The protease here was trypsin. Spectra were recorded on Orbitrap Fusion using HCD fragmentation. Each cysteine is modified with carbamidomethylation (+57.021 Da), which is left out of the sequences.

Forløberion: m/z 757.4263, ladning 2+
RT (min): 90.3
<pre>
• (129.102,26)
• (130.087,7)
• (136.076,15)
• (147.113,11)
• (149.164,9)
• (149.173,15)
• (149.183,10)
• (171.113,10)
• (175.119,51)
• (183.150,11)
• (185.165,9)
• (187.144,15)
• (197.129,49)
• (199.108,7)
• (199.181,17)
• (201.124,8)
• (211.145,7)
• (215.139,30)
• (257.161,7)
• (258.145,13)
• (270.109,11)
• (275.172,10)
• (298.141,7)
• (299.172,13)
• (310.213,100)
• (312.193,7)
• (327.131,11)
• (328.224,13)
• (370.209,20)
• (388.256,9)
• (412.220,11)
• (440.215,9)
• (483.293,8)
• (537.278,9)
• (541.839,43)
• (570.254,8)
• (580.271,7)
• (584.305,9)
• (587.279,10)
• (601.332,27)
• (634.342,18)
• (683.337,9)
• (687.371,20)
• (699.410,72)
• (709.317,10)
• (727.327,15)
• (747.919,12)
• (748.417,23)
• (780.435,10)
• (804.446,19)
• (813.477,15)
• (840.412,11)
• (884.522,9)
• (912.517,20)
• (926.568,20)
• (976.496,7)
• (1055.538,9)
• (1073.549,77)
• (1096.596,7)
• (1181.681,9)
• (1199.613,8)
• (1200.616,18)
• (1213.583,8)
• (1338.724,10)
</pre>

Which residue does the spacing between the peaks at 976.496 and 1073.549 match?
Peak-to-peak difference 97.053; matches proline (P), residue mass 97.053.

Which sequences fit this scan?
ITLIPGDGIGTEISK
Confidence: 0.99

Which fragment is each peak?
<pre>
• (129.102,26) y1-H2O+
• (130.087,7) y1-NH3+
• (136.076,15) none
• (147.113,11) y1+
• (149.164,9) none
• (149.173,15) none
• (149.183,10) none
• (171.113,10) none
• (175.119,51) none
• (183.150,11) none
• (185.165,9) none
• (187.144,15) a2+
• (197.129,49) b2-H2O+
• (199.108,7) none
• (199.181,17) none
• (201.124,8) none
• (211.145,7) none
• (215.139,30) b2+
• (257.161,7) none
• (258.145,13) none
• (270.109,11) int PGD
• (275.172,10) none
• (298.141,7) none
• (299.172,13) none
• (310.213,100) b3-H2O+
• (312.193,7) none
• (327.131,11) int PGDG
• (328.224,13) b3+
• (370.209,20) none
• (388.256,9) none
• (412.220,11) none
• (440.215,9) int PGDGI
• (483.293,8) none
• (537.278,9) y11++
• (541.839,43) none
• (570.254,8) none
• (580.271,7) none
• (584.305,9) none
• (587.279,10) none
• (601.332,27) none
• (634.342,18) y6+
• (683.337,9) none
• (687.371,20) none
• (699.410,72) none
• (709.317,10) none
• (727.327,15) none
• (747.919,12) none
• (748.417,23) precursor-H2O++
• (780.435,10) none
• (804.446,19) y8+
• (813.477,15) none
• (840.412,11) none
• (884.522,9) none
• (912.517,20) none
• (926.568,20) none
• (976.496,7) y10+
• (1055.538,9) y11-H2O+
• (1073.549,77) y11+
• (1096.596,7) none
• (1181.681,9) none
• (1199.613,8) none
• (1200.616,18) none
• (1213.583,8) none
• (1338.724,10) none
</pre>
Apparently also in the isolation window: DSLDRLIVPSIER (2+, m/z 756.92): y1+ 175.12, b5+ 587.28, y5+ 601.33, b8+ 912.52, y8+ 926.57, b10+ 1096.60, b12+ 1338.72